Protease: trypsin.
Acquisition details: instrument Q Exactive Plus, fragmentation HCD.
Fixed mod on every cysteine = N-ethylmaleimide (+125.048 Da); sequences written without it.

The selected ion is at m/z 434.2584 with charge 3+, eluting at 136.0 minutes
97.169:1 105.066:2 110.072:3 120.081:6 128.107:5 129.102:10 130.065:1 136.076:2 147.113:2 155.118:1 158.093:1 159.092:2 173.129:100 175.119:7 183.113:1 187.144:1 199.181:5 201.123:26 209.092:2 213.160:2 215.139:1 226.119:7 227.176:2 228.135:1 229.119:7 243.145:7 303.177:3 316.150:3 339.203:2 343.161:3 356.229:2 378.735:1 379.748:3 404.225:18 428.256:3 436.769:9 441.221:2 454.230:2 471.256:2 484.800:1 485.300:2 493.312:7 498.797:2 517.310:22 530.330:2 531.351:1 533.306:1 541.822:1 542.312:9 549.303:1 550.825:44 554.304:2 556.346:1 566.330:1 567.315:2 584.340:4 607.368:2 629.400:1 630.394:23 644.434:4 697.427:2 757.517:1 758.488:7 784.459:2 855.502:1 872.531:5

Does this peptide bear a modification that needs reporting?
Modifications to report: none.

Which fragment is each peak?
158.093 y1-NH3
173.129 a2
175.119 y1
183.113 b2-H2O
187.144 int. IT-CO
199.181 int. LI-CO
201.123 b2
215.139 int. IT
227.176 int. LI
228.135 int. LN
229.119 int. ID
243.145 int. NK
303.177 y2
316.150 b3
343.161 int. DLN
356.229 int. LNK
379.748 y6²⁺
404.225 y3
428.256 p-H2O³⁺
436.769 y7²⁺
471.256 int. DLNK
484.800 y8-NH3²⁺
493.312 y8²⁺
517.310 y4
541.822 y9-H2O²⁺
542.312 y9-NH3²⁺
550.825 y9²⁺
607.368 y10²⁺
630.394 y5
758.488 y6
784.459 b7
855.502 y7-NH3
872.531 y7

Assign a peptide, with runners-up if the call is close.
SIDLNKLITQR [99%]

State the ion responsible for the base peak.
The ion a2 accounts for m/z 173.129: the first 2 residues (SI), charge 1+, minus CO.

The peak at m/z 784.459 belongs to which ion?
m/z 784.459 is labelled b7, which refers to the first 7 residues (SIDLNKL), charge 1+.

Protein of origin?
Cytoplasmic FMR1-interacting protein (Cyfip, Q9VF87), residues 780 to 790 (other genes whose proteins hold it: 1).

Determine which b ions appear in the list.
b2, b3 and b7.